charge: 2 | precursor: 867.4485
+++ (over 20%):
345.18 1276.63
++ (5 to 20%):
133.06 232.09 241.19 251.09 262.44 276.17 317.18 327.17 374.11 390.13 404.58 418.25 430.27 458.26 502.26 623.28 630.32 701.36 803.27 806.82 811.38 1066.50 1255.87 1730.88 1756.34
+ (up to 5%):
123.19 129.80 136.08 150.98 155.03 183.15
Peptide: ISSGIPIYAMAGAPETR
P(correct): 90%
Molecular formula: C76H124N20O24S; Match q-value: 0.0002; Taxon: Candidatus Thiodictyon; Measured neutral mass: 1732.882 Da; Order not fixed by the main ion series: I1-G4, P6-I7, Y8-M10, G12-A13, P14-E15, T16-R17
Labelled peaks: immonium Y 136.08; int. SSG 232.09; y(2) 276.17; a(4) 317.18; b(4)-H2O 327.17; b(4) 345.18; a(5) 430.27; b(5) 458.26; y(4) 502.26; y(6) 630.32; y(7) 701.36; y(10) 1066.50; y(12) 1276.63

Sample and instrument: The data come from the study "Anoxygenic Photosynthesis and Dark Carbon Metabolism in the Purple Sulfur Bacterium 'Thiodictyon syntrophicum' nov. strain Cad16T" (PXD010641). In terms of species, the sample is from Candidatus Thiodictyon syntrophicum str. Cad16. Cell pellets lysed in sodium deoxycholate, sonicated, digested with iST kit; nanoLC C18 column, Q Exactive DDA, label-free quantification with MaxQuant. The sample: strain: Cad16T; genome: GCA_002813775.1; material: cells from in situ dialysis bag culture; medium: autotrophic Pfennig's medium II; setting: Lake Cadagno chemocline, in situ. The digesting enzyme was trypsin. Instrument used: Q Exactive. Fragmentation used: HCD.